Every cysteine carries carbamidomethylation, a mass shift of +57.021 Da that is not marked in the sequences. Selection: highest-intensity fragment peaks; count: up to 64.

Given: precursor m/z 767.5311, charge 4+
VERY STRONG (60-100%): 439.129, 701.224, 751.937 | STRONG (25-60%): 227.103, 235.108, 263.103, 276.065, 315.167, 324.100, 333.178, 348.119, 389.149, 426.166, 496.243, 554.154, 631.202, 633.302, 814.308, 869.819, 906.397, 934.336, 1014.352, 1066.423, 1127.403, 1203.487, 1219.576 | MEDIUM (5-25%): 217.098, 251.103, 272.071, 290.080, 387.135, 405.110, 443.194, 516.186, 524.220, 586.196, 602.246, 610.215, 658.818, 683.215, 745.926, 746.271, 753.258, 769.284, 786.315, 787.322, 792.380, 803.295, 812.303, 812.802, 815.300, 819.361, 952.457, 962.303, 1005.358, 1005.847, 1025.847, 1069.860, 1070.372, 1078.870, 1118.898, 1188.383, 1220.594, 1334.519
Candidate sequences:
#1 FDYCDIPECEDECMHCSGEHYEGK (0.99)
Modifications: only the fixed ones
Elemental formula: C125H175N33O48S5
Mass error: +2.7 ppm
Matched intensity: 80%
Stretches of unproven order: F1-D2, E12-C13, G18-E19, E22-K24
What each peak is: {"internal DYC": 439.129, "b5": 701.224, "y18(3+)": 751.937, "internal CD": 276.065, "internal PE": 227.103, "y18(2+)": 1127.403, "b2": 263.103, "y9": 1066.423, "y16(2+)": 1014.352, "y4": 496.243, "y10": 1203.487, "y3-H2O": 315.167, "y8": 906.397, "b3": 426.166, "b6": 814.308, "y5": 633.302, "y14(2+)": 869.819, "y3": 333.178, "internal DYCD": 554.154, "y15(2+)": 934.336, "internal PECED": 631.202, "internal CDI": 389.149, "a2": 235.108, "internal YC": 324.100, "internal PEC": 387.135, "y17-NH3(2+)": 1070.372, "y16-NH3(2+)": 1005.847, "y17(2+)": 1078.870, "internal CED": 405.110, "y13(2+)+i": 812.802, "y7": 819.361, "y13-H2O(2+)": 803.295, "y18-NH3(2+)": 1118.898, "internal EC": 290.080, "y10(2+)": 602.246, "y13(2+)": 812.303, "y17-H2O(2+)": 1069.860, "y16-H2O(2+)": 1005.358, "b4": 586.196, "a6": 786.315, "y11": 1334.519, "b5-H2O": 683.215, "internal EC-H2O": 272.071}

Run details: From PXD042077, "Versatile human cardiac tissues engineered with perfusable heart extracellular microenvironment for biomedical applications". Sample origin: Sus scrofa domesticus. Experimental condition: material: decellularized heart extracellular matrix hydrogel. The digestion used trypsin. The measurements used Q Exactive HF as the mass spectrometer and HCD for fragmentation.